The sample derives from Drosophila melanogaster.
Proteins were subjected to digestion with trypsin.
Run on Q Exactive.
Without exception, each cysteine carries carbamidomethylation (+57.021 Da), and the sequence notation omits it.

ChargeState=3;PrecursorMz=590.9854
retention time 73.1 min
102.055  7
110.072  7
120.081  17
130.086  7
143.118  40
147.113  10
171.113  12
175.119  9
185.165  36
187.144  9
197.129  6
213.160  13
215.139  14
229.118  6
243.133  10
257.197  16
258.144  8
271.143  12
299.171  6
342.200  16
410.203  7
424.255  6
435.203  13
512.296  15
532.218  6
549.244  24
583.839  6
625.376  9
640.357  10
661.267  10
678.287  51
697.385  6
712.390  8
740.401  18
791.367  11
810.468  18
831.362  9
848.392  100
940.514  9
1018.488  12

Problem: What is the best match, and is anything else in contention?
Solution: LVEIQGLGIGLENCQK (0.99)

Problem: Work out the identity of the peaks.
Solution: 102.055 imm(E); 130.086 y1-NH3; 143.118 int(GL-CO); 147.113 y1; 171.113 int(GL); 185.165 a2; 213.160 b2; 215.139 int(EI-CO); 229.118 int(VE); 243.133 int(EI); 258.144 y2-NH3; 299.171 int(IQG); 342.200 b3; 435.203 y3; 532.218 y4-NH3; 549.244 y4; 640.357 b6; 661.267 y5-NH3; 678.287 y5; 791.367 y6; 810.468 b8; 831.362 y7-NH3; 848.392 y7; 1018.488 y9